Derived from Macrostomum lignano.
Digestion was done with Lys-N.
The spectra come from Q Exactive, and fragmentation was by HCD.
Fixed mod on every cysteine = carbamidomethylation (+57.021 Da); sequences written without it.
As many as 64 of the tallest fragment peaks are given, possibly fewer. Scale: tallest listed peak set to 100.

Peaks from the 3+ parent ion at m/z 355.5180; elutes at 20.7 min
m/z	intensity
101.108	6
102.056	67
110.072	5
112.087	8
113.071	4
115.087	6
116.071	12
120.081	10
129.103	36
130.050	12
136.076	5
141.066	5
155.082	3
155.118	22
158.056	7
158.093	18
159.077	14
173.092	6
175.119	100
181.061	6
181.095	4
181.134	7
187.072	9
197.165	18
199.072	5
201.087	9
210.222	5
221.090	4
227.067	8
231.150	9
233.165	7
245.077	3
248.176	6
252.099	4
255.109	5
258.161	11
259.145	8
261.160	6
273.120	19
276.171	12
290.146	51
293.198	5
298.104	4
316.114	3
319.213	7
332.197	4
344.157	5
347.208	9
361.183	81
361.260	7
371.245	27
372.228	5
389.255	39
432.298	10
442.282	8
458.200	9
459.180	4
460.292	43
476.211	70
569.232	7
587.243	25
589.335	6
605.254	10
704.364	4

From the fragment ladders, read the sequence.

At charge 3+, a precursor m/z of 355.5180 gives a neutral mass of 1063.532 Da.

Reading from the C-terminal end, the y series starts at water plus a proton (19.018):
y1 175.119: +156.101 = R
y2 290.146: +115.027 = D
y3 361.183: +71.037 = A
y4 476.211: +115.028 = D
y5 605.254: +129.043 = E
The whole peptide (MH+) lies 459.29 above the last y ion, matching a stretch of undetermined residues

In the b series, reading runs from the N-terminus and begins at a proton (1.007):
b2 276.171: +275.164 = a gap consistent with F + K
b3 389.255: +113.084 = L/I
b4 460.292: +71.037 = A
b5 589.335: +129.043 = E
b6 704.364: +115.029 = D
Delta mass, final b ion to full peptide (MH+ minus water): 342.16 = a gap consistent with R + W

Together the steps give [275.164 Da]LAEDADR, with each open stretch written as its mass. L stands for leucine or isoleucine, which have the same mass.

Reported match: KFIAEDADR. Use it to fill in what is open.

KF weighs 275.163, for the gap of 275.164.
Peptide mass: 1063.530 Da (calculated).

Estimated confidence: 0.99
Marked peaks:
| m/z | ion |
|---|---|
| 101.11 | a1 |
| 102.06 | imm. E |
| 112.09 | imm. R-NH3 |
| 120.08 | imm. F |
| 158.09 | y1-NH3 |
| 159.08 | int. DA-CO |
| 173.09 | int. AE-CO |
| 175.12 | y1 |
| 181.10 | y3²⁺ |
| 187.07 | int. DA |
| 201.09 | int. AE |
| 227.07 | int. ED-H2O |
| 233.17 | int. FI-CO |
| 245.08 | int. ED |
| 248.18 | a2 |
| 258.16 | b2-H2O |
| 259.15 | b2-NH3 |
| 261.16 | int. FI |
| 273.12 | y2-NH3 |
| 276.17 | b2 |
| 290.15 | y2 |
| 298.10 | int. AED-H2O |
| 316.11 | int. AED |
| 332.20 | int. FIA |
| 344.16 | y3-NH3 |
| 361.18 | y3 |
| 361.26 | a3 |
| 371.25 | b3-H2O |
| 372.23 | b3-NH3 |
| 389.26 | b3 |
| 432.30 | a4 |
| 442.28 | b4-H2O |
| 458.20 | y4-H2O |
| 459.18 | y4-NH3 |
| 460.29 | b4 |
| 476.21 | y4 |
| 587.24 | y5-H2O |
| 589.34 | b5 |
| 605.25 | y5 |
| 704.36 | b6 |